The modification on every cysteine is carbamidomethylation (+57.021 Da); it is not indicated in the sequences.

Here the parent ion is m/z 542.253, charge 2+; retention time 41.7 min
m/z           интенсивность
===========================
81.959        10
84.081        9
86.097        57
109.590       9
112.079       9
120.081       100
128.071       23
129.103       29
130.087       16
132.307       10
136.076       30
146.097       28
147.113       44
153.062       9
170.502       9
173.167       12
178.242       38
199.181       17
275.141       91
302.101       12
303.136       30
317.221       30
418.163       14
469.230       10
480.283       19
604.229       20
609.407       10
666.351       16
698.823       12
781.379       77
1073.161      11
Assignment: [Delta:H(2)C(2)]-FEDGEYGIK (probable)
PTMs: an acetaldehyde adduct on the N-terminus; Theoretical neutral mass: 1082.4920 Da; Bond coverage: 5 of 8; Order not shown by the fragments: F1-E2, G4-E5, G7-I8
Annotated peaks: imm F = 120.081 | a2 = 275.141 | y7 = 781.379 | imm L/I = 86.097 | y1 = 147.113 | b2 = 303.136 | y3 = 317.221 | imm Y = 136.076 | y1-H2O = 129.103 | a1 = 146.097 | b5 = 604.229 | y4 = 480.283 | y6 = 666.351 | y1-NH3 = 130.087 | b3 = 418.163 | internal EDG = 302.101 | imm K-NH3 = 84.081

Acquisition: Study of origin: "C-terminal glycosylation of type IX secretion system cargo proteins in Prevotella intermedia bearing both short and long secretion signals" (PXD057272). Origin (species): Prevotella intermedia ATCC 25611 = DSM 20706. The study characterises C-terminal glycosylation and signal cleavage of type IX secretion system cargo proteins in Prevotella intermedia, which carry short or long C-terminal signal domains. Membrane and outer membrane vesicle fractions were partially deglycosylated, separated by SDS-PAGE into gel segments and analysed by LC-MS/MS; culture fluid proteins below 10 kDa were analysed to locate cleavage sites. Recorded for this sample: strain: ATCC 25611; medium: brain-heart infusion and tryptic soy broth with hemin, vitamin K and cysteine; time: 24 h growth. The protease here was trypsin. Measured on Orbitrap Fusion Lumos.